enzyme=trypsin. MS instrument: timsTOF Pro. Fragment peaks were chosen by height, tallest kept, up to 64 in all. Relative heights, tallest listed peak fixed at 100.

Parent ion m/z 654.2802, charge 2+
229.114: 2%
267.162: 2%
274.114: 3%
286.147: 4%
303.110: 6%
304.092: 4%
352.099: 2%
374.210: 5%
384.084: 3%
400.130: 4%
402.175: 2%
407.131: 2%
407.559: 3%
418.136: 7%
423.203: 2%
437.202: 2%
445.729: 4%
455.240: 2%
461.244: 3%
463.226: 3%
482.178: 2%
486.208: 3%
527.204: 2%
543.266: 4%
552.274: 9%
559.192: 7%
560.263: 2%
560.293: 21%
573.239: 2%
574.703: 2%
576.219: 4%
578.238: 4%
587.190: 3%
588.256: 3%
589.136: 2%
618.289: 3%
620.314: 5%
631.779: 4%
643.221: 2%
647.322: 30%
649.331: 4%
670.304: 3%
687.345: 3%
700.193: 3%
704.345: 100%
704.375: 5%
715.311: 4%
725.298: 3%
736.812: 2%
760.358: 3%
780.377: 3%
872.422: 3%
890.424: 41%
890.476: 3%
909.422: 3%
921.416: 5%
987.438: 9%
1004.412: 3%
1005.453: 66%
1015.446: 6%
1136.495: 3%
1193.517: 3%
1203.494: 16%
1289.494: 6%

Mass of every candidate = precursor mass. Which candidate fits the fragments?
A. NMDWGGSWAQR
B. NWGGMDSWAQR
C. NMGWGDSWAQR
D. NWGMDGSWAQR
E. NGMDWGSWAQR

NGMDWGSWAQR, listed as E. Matched ions (b and y): 5 for A, 4 for B, 6 for C, 5 for D and 10 for E.

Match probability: 0.99
Assigned peaks: 704.345 is y(6), 1005.453 is y(8), 890.424 is y(7), 647.322 is y(5), 560.293 is y(4), 987.438 is y(8)-H2O, 418.136 is b(4), 303.110 is b(3), 374.210 is y(3), 543.266 is y(4)-NH3, 286.147 is y(2)-NH3, 400.130 is b(4)-H2O, 1136.495 is y(9), 587.190 is b(5)-NH3, 588.256 is y(10)-H2O++, 1193.517 is y(10), 872.422 is y(7)-H2O, 643.221 is b(6)-H2O, 437.202 is y(7)-NH3++, 402.175 is int(GSWA)